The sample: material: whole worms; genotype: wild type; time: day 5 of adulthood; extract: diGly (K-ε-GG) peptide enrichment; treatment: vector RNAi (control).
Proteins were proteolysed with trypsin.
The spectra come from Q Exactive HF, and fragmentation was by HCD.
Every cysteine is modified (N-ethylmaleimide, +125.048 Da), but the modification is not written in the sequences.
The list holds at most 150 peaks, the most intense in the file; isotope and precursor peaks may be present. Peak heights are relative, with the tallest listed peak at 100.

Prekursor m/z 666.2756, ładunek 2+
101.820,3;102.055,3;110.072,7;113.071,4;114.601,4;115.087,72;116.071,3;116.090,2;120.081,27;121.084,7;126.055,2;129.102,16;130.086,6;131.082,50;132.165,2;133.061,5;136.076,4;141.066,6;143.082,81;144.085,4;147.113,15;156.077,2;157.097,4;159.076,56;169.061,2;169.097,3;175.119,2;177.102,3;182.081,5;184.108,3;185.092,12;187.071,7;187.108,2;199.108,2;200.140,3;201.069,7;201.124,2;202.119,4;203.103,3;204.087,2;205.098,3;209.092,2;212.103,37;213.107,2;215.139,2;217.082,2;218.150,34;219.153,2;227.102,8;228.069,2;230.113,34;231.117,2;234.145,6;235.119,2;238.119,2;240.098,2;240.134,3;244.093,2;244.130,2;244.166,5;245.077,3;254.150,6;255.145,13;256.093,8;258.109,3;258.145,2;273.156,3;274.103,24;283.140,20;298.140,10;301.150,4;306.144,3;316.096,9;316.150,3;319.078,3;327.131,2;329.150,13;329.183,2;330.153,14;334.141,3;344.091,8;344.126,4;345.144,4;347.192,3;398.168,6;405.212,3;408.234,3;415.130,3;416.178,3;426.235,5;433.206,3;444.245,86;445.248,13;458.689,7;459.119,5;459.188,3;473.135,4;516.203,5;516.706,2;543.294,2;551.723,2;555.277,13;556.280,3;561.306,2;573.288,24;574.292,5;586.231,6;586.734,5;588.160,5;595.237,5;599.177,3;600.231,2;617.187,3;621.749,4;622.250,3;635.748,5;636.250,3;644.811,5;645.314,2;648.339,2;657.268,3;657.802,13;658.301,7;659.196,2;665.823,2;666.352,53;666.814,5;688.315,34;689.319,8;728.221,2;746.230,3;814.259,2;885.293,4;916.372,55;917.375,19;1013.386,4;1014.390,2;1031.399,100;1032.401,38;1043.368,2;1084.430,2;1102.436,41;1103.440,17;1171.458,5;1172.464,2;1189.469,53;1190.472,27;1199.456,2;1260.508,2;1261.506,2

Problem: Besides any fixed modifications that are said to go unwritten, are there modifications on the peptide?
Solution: The answer is no.

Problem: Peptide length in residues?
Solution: Residues: 12.

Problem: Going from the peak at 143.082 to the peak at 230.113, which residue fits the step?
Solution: A residue mass of 87.032, that of serine (S), matches the observed gap of 87.031.

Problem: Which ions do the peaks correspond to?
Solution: 147.11 = y1; 218.15 = y2; 347.19 = y3; 444.25 = y4; 573.29 = y5; 688.32 = y6; 916.37 = y7; 458.69 = y7++; 1031.40 = y8; 516.20 = y8++; 1102.44 = y9; 551.72 = y9++; 1189.47 = y10; 595.24 = y10++; 1260.51 = y11; 143.08 = b2; 230.11 = b3; 301.15 = b4; 416.18 = b5; 129.10 = y1-H2O; 130.09 = y1-NH3; 200.14 = y2-H2O; 201.12 = y2-NH3; 329.18 = y3-H2O; 426.24 = y4-H2O; 555.28 = y5-H2O; 1013.39 = y8-H2O; 1084.43 = y9-H2O; 1171.46 = y10-H2O; 586.23 = y10-H2O++; 621.75 = y11-H2O++; 212.10 = b3-H2O; 283.14 = b4-H2O; 398.17 = b5-H2O; 115.09 = a2; 202.12 = a3; 273.16 = a4; 657.27 = precursor-H2O++; 131.08 = AS-CO internal; 141.07 = AS-H2O internal; 159.08 = AS internal; 187.07 = AD internal; 199.11 = EP-CO internal; 209.09 = EP-H2O internal; 217.08 = DE-CO internal; 227.10 = EP internal; 245.08 = DE internal; 256.09 = SAD-H2O internal; 274.10 = SAD internal; 298.14 = PEA internal; 316.10 = DC-CO internal; 344.09 = DC internal; 415.13 = ADC internal; 459.12 = DCD internal; 473.14 = CDE internal; 588.16 = DCDE internal; 102.06 = immonium E; 116.09 = a2 isotope; 144.09 = b2 isotope; 213.11 = b3-H2O isotope; 219.15 = y2 isotope; 231.12 = b3 isotope; 445.25 = y4 isotope; 459.19 = y7++ isotope; 516.71 = y8++ isotope; 556.28 = y5-H2O isotope; 574.29 = y5 isotope; 586.73 = y10-H2O++ isotope; 622.25 = y11-H2O++ isotope; 689.32 = y6 isotope; 917.38 = y7 isotope; 1014.39 = y8-H2O isotope; 1032.40 = y8 isotope; 1103.44 = y9 isotope; 1172.46 = y10-H2O isotope; 1190.47 = y10 isotope; 1261.51 = y11 isotope

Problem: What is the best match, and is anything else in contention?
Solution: AASADCDEPEAK
Certainty: 99%
Alternative assignments: n/a